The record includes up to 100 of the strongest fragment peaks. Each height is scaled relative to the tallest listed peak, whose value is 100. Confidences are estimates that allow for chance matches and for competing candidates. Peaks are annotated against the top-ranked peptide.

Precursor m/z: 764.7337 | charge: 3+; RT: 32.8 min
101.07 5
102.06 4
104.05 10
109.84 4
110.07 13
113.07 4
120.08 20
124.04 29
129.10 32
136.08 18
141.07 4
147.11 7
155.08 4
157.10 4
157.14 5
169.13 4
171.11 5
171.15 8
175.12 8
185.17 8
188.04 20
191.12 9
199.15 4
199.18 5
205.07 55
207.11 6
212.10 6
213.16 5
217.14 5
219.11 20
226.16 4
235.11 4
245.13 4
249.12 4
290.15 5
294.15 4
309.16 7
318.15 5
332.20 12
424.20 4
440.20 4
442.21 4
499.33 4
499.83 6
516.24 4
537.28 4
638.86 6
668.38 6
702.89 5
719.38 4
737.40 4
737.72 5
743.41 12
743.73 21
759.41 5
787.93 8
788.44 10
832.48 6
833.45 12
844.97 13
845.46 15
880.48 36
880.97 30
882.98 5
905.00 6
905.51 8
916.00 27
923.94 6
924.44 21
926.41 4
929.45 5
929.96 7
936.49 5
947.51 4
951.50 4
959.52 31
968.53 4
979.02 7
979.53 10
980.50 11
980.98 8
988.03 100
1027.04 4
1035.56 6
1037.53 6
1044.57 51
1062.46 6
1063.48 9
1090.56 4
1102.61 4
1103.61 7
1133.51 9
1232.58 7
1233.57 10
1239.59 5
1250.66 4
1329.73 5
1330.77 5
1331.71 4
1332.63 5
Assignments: 101.07 is Imm-Q, 102.06 is Imm-E, 104.05 is Imm-M, 136.08 is Imm-Y, 141.07 is b(2)-64, 175.12 is y(1), 205.07 is b(2), 290.15 is a(3), 318.15 is b(3), 638.86 is y(10)^2+, 702.89 is y(11)^2+, 743.41 is precursor-64^3+, 743.73 is precursor-64^3+ M+1, 787.93 is y(13)^2+, 844.97 is y(14)^2+, 845.46 is y(14)^2+ M+1, 880.48 is y(15)^2+, 916.00 is y(16)^2+, 936.49 is y(7), 959.52 is y(17)^2+, 979.02 is y(18)-18^2+, 979.53 is y(18)-17^2+, 988.03 is y(18)^2+, 1035.56 is y(19)-18^2+, 1044.57 is y(19)^2+
First choice: GM[Oxidation]IGSAANGLQALRENIELYR [confident]
Mods: oxidation on M2; Chemical formula: C97H162N30O32S; Calculated monoisotopic mass: 2291.1692 Da; Precursor error: +4.4 ppm; Explained intensity: 45%; Cleavages seen: 11 of 20; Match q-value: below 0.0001; From protein: 5-methylthioadenosine/S-adenosylhomocysteine deaminase (mtaD, A0A8S0W4Z5); Residues: 148-168; Species: Acididesulfobacillus acetoxydans; Precursor neutral mass: 2291.179 Da; Stretches of unproven order: G1-M2, G9-L10, A12-R14, E15-Y20

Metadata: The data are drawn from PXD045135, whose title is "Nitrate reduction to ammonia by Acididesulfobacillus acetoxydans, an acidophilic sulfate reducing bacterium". The biological material was derived from Acididesulfobacillus acetoxydans. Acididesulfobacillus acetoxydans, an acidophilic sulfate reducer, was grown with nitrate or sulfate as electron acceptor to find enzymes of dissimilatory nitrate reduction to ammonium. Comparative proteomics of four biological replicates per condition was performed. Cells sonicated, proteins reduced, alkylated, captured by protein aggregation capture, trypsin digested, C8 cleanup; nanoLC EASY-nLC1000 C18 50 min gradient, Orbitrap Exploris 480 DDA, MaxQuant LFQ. Experimental condition: strain: DSM 29876; material: cells; medium: anoxic basal medium with glycerol and yeast extract; time: mid-exponential phase; treatment: nitrate as electron acceptor (20 mM nitrate). Proteins were proteolysed with trypsin. MS instrument: Orbitrap Exploris 480 | fragmentation: HCD.